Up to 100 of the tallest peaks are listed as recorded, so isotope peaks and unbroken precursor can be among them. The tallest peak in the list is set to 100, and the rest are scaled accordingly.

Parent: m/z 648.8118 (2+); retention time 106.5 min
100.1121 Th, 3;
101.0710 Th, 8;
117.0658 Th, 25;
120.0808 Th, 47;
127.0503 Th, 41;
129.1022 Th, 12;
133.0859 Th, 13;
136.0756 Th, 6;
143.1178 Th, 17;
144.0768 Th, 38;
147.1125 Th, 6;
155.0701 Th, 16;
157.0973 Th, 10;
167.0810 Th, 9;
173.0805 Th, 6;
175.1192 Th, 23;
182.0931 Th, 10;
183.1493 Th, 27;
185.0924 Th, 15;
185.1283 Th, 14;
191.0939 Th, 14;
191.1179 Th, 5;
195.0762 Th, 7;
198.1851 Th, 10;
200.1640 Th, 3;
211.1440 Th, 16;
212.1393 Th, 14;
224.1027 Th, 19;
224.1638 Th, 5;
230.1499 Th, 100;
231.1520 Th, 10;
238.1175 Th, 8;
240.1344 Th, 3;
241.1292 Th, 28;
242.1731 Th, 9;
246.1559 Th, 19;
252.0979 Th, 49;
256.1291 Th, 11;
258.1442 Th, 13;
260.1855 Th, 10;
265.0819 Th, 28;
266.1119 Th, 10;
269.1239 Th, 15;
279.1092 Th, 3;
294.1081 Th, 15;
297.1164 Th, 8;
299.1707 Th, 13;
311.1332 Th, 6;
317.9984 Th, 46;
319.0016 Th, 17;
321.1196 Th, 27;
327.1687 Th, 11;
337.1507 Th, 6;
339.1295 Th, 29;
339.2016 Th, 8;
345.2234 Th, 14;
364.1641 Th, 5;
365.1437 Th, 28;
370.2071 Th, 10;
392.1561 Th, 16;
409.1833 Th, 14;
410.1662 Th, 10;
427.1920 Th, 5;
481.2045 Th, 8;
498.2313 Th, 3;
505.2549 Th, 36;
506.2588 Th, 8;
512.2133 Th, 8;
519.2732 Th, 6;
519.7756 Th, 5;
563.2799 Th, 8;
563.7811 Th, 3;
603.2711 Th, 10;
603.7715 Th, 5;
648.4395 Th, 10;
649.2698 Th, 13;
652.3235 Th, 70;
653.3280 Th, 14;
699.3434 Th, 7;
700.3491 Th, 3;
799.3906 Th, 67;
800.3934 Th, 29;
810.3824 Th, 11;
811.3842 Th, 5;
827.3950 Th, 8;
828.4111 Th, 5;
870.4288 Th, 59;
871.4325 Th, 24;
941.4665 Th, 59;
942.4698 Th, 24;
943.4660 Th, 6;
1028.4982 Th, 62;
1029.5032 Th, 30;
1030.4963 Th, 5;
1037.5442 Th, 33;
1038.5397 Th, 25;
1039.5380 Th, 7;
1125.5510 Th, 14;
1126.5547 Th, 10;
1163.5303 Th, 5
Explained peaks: 175.1192 y1+, 246.1559 y2+, 345.2234 y3+, 505.2549 y4+, 652.3235 y5+, 799.3906 y6+, 870.4288 y7+, 941.4665 y8+, 1028.4982 y9+, 1125.5510 y10+, 563.2799 y10++, 269.1239 b2+, 427.1920 b4+, 498.2313 b5+, 252.0979 b2-NH3+, 339.1295 b3-NH3+, 409.1833 b4-H2O+, 410.1662 b4-NH3+, 481.2045 b5-NH3+, 144.0768 a1+, 241.1292 a2+, 157.0973 internal PS-CO, 167.0810 internal PS-H2O, 185.0924 internal PS, 238.1175 internal PSA-H2O, 256.1291 internal PSA, 327.1687 internal PSAA, 120.0808 imm. F, 506.2588 y4+ 13C, 563.7811 y10++ 13C, 653.3280 y5+ 13C, 800.3934 y6+ 13C, 871.4325 y7+ 13C, 942.4698 y8+ 13C, 943.4660 y8+ 13C2, 1029.5032 y9+ 13C, 1126.5547 y10+ 13C
First choice: (cam)-NPSAAFFC(cam)VAR (50%)
Measured neutral mass: 1295.609 Da

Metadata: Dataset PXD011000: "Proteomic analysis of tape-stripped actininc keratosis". The biological material was derived from Homo sapiens. Experimental condition: material: skin stratum corneum (tape strip); clinical group: normal skin. The digest was prepared with trypsin. The instrument in this experiment was Q Exactive; ions were fragmented by HCD.